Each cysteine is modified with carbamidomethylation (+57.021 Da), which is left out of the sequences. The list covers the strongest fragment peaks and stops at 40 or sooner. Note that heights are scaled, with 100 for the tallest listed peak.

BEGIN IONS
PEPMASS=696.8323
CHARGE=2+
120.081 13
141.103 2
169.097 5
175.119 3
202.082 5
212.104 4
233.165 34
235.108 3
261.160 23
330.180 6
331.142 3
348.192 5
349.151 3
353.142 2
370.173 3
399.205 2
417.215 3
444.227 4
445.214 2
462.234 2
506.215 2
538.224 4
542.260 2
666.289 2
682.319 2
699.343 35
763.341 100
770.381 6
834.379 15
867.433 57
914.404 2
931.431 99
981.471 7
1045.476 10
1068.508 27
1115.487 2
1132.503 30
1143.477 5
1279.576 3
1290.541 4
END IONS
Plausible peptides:
1) IFSNPAPQSM[Oxidation]ER, 0.99
Error: -0.2 ppm
Matched intensity: 96%
Cleavages seen: 9 of 11
Source protein: Heterogeneous nuclear ribonucleoprotein K isoform X1 (LOC113503775, A0A7E5WLP0)
Taxon: Trichoplusia ni
Observed mass: 1391.650 Da
Peaks accounted for: 175.119 [y1] | 538.224 [y4] | 666.289 [y5] | 763.341 [y6] | 834.379 [y7] | 931.431 [y8] | 1045.476 [y9] | 1132.503 [y10] | 1279.576 [y11] | 261.160 [b2] | 348.192 [b3] | 462.234 [b4] | 699.343 [y6-CH4SO] | 770.381 [y7-CH4SO] | 867.433 [y8-CH4SO] | 914.404 [y8-NH3] | 981.471 [y9-CH4SO] | 1068.508 [y10-CH4SO] | 1115.487 [y10-NH3] | 330.180 [b3-H2O] | 444.227 [b4-H2O] | 542.260 [b5-NH3] | 233.165 [a2] | 141.103 [int(PA-CO)] | 169.097 [int(PA)] | 202.082 [int(SN)] | 212.104 [int(NP)] | 235.108 [int(FS)] | 331.142 [int(FSN-H2O)] | 349.151 [int(FSN)] | 370.173 [int(SNPA)] | 120.081 [Imm-F]

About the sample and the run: The study's record names Spodoptera frugiperda and Trichoplusia ni. The sample: strain: High Five; material: cells; extract: tryptic peptides, high pH reversed-phase prefractionated; method: MaxQuant Andromeda peak list, HCD FTMS. The digesting enzyme was trypsin. Where isotope peaks gave a fragment's charge, it was converted to its singly charged m/z.